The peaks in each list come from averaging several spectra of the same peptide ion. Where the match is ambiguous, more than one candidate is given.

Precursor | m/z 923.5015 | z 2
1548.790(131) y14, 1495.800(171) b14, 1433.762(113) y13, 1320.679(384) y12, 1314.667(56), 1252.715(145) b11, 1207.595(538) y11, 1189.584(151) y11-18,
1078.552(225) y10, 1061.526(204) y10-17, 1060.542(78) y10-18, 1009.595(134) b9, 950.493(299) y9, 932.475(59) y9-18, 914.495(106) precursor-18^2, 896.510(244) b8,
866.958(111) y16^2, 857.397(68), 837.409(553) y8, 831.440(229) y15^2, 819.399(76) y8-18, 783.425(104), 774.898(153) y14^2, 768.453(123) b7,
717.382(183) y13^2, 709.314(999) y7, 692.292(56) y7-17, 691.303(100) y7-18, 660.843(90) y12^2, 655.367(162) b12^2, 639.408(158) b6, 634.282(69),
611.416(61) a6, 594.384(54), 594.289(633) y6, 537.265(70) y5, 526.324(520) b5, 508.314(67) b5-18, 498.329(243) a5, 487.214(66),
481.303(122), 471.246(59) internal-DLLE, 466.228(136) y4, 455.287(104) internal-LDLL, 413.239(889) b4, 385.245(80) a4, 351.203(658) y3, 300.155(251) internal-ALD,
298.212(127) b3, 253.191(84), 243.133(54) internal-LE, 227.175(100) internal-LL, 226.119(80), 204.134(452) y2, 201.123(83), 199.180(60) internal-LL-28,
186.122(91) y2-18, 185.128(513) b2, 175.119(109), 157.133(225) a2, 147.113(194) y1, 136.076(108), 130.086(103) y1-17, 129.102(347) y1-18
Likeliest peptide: LALDLLEQIKN(+0.98)GADFGK 99%
PTMs: deamidation on N11
Molecular formula: C83H136N20O27
Theoretical neutral mass: 1844.9884 Da
Share of listed intensity explained: 92%
Taxon: Escherichia coli

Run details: Source organism: Escherichia coli. Ions fragmented via HCD.